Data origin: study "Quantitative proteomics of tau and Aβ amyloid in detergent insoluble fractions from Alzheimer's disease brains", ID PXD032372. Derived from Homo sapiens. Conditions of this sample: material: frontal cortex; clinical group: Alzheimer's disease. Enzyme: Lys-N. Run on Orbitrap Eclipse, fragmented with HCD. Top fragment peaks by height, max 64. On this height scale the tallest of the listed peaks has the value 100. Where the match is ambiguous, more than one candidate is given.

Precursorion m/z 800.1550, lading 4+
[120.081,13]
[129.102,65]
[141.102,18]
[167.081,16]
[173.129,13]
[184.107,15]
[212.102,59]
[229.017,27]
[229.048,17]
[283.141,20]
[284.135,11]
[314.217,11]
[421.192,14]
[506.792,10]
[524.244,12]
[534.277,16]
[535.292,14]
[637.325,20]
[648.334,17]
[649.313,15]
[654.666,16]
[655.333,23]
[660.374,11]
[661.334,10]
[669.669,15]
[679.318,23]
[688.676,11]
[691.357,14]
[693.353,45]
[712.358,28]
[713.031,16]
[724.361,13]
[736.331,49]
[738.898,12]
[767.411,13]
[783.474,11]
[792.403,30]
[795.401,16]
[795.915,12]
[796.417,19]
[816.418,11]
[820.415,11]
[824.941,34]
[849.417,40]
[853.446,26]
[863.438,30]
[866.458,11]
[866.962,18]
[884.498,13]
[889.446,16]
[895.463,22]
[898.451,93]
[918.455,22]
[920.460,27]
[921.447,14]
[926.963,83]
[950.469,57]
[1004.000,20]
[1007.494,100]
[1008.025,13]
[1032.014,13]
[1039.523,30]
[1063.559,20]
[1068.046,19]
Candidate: KKVADALTNAVAHVDDM[+15.9949]PNALSALSDLHAH[+57.0215] [medium, 70%]; none of these [very low, 30%]
Fragment matches: y2 +AH[+57.0215] (284.135), y3 +H (421.192), y4 +L (534.277), y5 +D (649.313), y6 +S (736.331), y7 +L (849.417), y8 +A (920.460), y9 +S (1007.494), b2^2+ +KK (129.102), b10^2+ (506.792), b13^2+ +VAH (660.374), b15^2+ +VD (767.411), b16^2+ +D (824.941), b17^2+ +M[+15.9949] (898.451), b19^2+ +PN (1004.000), b19^3+ (669.669), b20^2+ +A (1039.523), b20^3+ (693.353), b16-NH3^2+ (816.418), b17-H2O^2+ (889.446), internal PN-CO (184.107), internal PN (212.102), internal PNA (283.141)